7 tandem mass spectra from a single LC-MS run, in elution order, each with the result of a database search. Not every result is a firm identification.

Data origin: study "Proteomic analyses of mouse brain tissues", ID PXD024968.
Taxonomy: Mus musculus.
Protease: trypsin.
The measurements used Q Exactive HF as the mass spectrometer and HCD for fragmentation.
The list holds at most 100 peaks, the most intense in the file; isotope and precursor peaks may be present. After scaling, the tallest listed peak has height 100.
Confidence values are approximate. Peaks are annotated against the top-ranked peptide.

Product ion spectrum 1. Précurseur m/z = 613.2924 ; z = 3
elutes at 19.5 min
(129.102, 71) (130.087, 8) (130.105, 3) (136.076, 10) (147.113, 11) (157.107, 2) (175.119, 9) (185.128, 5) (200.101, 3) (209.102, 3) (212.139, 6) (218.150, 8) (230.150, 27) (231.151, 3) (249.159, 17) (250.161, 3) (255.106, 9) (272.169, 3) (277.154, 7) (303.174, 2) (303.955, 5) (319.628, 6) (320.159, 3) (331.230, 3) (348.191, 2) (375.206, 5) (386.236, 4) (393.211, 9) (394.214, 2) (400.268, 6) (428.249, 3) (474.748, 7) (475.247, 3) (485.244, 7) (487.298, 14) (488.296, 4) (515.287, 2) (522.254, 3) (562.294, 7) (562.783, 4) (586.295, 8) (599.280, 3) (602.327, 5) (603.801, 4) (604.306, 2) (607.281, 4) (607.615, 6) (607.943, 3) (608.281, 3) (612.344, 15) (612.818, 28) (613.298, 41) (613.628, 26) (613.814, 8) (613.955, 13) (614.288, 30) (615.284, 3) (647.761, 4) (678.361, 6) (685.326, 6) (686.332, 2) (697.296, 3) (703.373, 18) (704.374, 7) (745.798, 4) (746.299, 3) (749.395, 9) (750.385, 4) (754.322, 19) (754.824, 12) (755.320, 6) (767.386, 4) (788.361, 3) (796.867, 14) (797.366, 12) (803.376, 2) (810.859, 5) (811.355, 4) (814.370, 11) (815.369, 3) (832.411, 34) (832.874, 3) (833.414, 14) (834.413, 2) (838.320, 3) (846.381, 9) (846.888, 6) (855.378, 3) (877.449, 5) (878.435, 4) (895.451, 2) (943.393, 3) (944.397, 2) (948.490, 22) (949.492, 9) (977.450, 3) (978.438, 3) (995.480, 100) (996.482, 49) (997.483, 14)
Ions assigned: none
Proposed peptide: not identified

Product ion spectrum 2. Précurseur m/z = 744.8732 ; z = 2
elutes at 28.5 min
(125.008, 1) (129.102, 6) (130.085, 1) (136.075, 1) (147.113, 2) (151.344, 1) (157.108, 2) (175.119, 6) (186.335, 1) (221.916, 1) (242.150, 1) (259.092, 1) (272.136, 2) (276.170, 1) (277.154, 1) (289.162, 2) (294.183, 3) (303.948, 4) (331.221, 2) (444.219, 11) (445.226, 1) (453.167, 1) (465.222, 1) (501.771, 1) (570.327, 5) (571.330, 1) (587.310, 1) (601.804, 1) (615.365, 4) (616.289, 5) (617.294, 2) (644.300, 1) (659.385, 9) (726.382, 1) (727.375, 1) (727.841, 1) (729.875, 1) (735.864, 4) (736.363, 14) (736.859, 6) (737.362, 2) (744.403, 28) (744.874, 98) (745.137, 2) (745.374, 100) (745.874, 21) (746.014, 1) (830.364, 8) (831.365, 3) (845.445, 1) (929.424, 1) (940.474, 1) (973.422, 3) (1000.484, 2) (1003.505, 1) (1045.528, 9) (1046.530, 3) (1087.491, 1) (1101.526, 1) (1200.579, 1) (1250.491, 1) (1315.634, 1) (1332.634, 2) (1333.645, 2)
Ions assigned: 745.374 is precursor++ isotope, 744.874 is precursor++, 745.874 is precursor++ 2nd isotope, 736.363 is precursor-NH3++, 1045.528 is y10, 659.385 is y6, 175.119 is y1, 736.859 is precursor-NH3++ isotope, 735.864 is precursor-H2O++, 1046.530 is y10 isotope, 272.136 is y2-NH3, 737.362 is precursor-NH3++ 2nd isotope, 289.162 is y2, 157.108 is y1-H2O, 1087.491 is b11, 1200.579 is b12, 845.445 is y8, 929.424 is b9
Proposed peptide: KAT[Formyl]DAEADVASLNR (85%)
Mods: formylation on T3
Intensity explained: 70%

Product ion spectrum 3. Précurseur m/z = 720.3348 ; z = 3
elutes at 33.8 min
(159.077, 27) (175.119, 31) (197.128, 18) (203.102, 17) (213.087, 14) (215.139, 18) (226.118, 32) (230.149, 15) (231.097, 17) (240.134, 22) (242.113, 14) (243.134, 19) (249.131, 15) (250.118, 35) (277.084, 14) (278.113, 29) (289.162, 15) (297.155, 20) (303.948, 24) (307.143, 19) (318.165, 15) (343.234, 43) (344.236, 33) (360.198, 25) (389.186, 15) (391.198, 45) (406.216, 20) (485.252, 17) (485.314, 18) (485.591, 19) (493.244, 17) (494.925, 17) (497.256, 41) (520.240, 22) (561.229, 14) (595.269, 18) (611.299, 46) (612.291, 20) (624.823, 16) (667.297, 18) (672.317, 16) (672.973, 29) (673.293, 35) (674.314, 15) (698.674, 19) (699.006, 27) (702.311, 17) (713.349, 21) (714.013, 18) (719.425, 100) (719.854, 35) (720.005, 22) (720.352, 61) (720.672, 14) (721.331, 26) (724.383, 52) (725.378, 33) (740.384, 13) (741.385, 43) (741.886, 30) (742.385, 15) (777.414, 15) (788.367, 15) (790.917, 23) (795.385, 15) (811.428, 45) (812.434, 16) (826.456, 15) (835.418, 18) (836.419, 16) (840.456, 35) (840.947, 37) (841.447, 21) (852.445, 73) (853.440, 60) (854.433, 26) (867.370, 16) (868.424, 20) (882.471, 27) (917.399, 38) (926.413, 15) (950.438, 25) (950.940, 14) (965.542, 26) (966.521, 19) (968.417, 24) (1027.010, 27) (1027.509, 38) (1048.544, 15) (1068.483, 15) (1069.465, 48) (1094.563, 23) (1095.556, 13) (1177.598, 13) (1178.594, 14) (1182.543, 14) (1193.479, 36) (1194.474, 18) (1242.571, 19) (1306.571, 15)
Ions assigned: 852.445 is y7, 724.383 is y6, 611.299 is y5, 497.256 is y4, 917.399 is b8, 1193.479 is b10, 175.119 is y1, 699.006 is precursor-CH4SO+++ isotope, 965.542 is y8, 360.198 is y3, 1094.563 is y9, 720.005 is precursor+++, 612.291 is y10-H2O++, 1242.571 is b11-CH4SO, 698.674 is precursor-CH4SO+++, 835.418 is y7-NH3, 1194.474 is b10 isotope, 714.013 is precursor-H2O+++, 836.419 is y7-NH3 isotope, 1306.571 is b11, 389.186 is b3, 674.314 is b6, 926.413 is b16-H2O++, 788.367 is b7, 249.131 is y4++, 289.162 is y2, 1178.594 is y10-CH4SO isotope, 561.229 is b5, 1177.598 is y10-CH4SO
Proposed peptide: KMEGDLNEM[Oxidation]EIQLNHANR isolated at M+1 (90%)
Mods: oxidation on M9
Intensity explained: 29%

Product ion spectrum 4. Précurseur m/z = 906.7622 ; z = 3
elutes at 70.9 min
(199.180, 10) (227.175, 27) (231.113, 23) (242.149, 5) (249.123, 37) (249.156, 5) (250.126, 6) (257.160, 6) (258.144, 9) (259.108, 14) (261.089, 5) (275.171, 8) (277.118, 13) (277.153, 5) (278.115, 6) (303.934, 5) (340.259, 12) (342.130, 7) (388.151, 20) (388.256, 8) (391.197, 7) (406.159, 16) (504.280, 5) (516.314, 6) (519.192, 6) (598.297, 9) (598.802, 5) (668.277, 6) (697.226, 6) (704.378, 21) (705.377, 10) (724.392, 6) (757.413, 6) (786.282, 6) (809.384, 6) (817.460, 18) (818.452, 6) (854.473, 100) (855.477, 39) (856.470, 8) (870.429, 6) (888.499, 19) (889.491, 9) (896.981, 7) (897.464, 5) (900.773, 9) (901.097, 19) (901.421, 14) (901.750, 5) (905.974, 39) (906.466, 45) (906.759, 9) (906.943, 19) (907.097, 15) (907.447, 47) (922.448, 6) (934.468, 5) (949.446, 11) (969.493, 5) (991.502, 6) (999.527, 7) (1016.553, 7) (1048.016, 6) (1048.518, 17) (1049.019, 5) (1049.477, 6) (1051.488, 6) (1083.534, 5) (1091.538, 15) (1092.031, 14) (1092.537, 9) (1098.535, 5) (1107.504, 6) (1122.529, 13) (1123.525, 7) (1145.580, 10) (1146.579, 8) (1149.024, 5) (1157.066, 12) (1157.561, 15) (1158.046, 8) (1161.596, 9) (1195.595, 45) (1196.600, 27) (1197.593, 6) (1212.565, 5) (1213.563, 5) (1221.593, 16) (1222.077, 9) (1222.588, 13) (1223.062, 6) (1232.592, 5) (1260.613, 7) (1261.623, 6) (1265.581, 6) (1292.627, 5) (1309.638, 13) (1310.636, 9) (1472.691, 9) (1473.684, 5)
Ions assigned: 249.123 is a2, 704.378 is y6, 388.151 is b3-H2O, 901.097 is precursor-NH3+++, 888.499 is y8, 817.460 is y7, 406.159 is b3, 1221.593 is y21++, 1091.538 is y19++, 1157.561 is y20++ isotope, 907.097 is precursor+++ isotope, 259.108 is b2-H2O, 1092.031 is y19++ isotope, 277.118 is b2, 1157.066 is y20++, 705.377 is y6 isotope, 1145.580 is y10, 900.773 is precursor-H2O+++, 906.759 is precursor+++, 258.144 is y2-NH3, 1092.537 is y19++ 2nd isotope, 275.171 is y2, 1146.579 is y10 isotope, 388.256 is y3, 1260.613 is y11, 999.527 is y9-NH3, 1016.553 is y9, 516.314 is y4, 257.160 is y2-H2O, 1048.016 is y18++, 250.126 is a2 isotope, 519.192 is b4-H2O, 870.429 is y15++, 1261.623 is y11 isotope, 1212.565 is y21-H2O++, 934.468 is y16++, 242.149 is ALG internal
Proposed peptide: EFEMSNLQSKIEDEQALGMQLQK and a sodium ion in place of a proton (+21.982 Da), position not fixed by the fragments (90%)

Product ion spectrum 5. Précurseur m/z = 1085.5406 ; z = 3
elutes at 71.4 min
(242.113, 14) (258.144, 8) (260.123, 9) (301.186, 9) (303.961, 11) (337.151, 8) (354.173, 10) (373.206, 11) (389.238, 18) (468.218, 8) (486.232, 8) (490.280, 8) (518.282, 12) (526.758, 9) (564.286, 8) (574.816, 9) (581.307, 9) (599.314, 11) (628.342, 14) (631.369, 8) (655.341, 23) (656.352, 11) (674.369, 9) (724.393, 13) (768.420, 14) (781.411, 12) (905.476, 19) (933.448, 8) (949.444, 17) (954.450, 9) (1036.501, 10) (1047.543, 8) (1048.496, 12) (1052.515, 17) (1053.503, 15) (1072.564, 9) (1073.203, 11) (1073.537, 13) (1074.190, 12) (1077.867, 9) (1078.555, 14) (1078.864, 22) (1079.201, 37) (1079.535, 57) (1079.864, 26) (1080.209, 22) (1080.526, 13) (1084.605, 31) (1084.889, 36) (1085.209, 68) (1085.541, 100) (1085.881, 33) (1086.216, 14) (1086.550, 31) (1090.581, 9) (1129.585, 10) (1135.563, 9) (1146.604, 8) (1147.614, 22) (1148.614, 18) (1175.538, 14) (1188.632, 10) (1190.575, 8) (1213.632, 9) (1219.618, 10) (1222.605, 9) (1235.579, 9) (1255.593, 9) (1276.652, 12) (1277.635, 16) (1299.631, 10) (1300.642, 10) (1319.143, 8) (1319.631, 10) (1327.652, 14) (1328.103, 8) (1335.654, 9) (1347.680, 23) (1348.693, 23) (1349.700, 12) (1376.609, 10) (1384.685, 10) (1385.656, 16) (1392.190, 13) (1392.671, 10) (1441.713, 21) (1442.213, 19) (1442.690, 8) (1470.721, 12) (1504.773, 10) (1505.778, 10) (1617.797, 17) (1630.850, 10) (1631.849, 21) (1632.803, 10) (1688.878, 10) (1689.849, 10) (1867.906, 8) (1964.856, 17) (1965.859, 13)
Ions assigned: 1347.680 is y12, 655.341 is y5, 1348.693 is y12 isotope, 1147.614 is y10, 905.476 is y7, 389.238 is y3, 1148.614 is y10 isotope, 768.420 is y6, 1175.538 is b21++, 518.282 is y4, 1276.652 is y11, 1349.700 is y12 2nd isotope, 599.314 is b5, 1300.642 is b23++, 354.173 is b3-H2O, 1299.631 is b11, 581.307 is b5-H2O, 1235.579 is b22-NH3++, 1255.593 is y22-H2O++, 954.450 is b16++, 1090.581 is y9, 468.218 is b4-H2O, 486.232 is b4, 258.144 is y2-H2O
Proposed peptide: ENKNLQQEISDLTEQIAEGGKHIHELEK, carrying an aluminium ion in place of three protons (+23.958 Da) at an undetermined site (40%)

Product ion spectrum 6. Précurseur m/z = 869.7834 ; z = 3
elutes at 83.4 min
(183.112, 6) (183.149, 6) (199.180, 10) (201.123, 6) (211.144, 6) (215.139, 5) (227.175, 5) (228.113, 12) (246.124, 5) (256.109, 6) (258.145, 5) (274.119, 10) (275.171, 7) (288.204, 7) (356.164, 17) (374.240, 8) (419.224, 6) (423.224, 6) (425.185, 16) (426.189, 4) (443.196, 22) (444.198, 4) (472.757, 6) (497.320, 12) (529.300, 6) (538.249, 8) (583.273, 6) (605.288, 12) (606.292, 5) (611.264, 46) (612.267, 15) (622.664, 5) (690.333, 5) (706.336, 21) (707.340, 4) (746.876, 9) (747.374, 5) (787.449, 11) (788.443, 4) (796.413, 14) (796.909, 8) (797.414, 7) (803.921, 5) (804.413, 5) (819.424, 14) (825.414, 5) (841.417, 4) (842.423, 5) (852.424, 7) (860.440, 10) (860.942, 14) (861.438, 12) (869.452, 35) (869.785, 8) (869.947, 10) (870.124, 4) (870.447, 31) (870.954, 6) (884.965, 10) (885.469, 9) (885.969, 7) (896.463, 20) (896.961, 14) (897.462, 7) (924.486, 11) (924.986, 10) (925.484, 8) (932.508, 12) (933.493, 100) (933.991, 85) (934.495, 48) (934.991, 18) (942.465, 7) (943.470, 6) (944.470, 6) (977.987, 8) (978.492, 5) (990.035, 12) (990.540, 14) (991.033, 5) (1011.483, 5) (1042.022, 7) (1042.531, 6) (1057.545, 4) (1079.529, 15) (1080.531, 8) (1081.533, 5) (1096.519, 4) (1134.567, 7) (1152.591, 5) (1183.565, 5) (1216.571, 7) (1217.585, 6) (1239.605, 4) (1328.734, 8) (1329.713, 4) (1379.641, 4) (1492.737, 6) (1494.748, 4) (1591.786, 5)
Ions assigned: 933.493 is y17++, 933.991 is y17++ isotope, 934.495 is y17++ 2nd isotope, 611.264 is b5-H2O, 443.196 is b4, 934.991 is y17++ 3rd isotope, 356.164 is b3, 425.185 is b4-H2O, 612.267 is b5-H2O isotope, 990.540 is y18++ isotope, 990.035 is y18++, 924.486 is y17-H2O++, 787.449 is y6, 924.986 is y17-H2O++ isotope, 884.965 is y16++, 885.469 is y16++ isotope, 869.785 is precursor+++, 538.249 is PPLDD internal, 374.240 is y3, 1328.734 is y12, 925.484 is y17-H2O++ 2nd isotope, 275.171 is y2, 885.969 is y16++ 2nd isotope, 423.224 is PPLD internal, 258.145 is y2-NH3, 991.033 is y18++ 2nd isotope, 870.124 is precursor+++ isotope, 444.198 is b4 isotope, 426.189 is b4-H2O isotope
Proposed peptide: C[Pyro-carbamidomethyl]VLSWLPPLDDGGAKIDHYIVQK (70%)

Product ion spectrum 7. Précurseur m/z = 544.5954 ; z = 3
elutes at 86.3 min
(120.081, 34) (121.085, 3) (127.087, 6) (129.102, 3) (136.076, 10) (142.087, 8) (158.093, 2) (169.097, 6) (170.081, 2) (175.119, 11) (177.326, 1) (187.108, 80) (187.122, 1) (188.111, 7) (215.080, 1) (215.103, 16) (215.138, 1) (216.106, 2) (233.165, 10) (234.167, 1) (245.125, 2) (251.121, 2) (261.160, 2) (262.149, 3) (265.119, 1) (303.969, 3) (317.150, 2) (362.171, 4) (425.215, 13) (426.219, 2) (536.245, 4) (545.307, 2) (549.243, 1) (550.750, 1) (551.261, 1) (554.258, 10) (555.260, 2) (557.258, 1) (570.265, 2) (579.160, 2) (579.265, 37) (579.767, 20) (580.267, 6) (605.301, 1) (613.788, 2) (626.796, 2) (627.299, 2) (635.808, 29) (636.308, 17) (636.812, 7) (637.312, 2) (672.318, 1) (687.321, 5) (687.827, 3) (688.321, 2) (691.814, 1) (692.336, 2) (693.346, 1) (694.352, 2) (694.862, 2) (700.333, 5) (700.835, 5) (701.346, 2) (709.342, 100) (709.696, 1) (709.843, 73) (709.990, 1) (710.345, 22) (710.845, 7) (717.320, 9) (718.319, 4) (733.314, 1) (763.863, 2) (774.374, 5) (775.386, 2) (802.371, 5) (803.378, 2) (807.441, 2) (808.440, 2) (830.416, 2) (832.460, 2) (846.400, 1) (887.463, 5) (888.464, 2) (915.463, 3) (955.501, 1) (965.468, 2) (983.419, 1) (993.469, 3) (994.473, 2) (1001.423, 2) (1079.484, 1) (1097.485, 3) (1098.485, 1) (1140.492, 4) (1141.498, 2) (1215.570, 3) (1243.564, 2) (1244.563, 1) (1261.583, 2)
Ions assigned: none
Proposed peptide: unassigned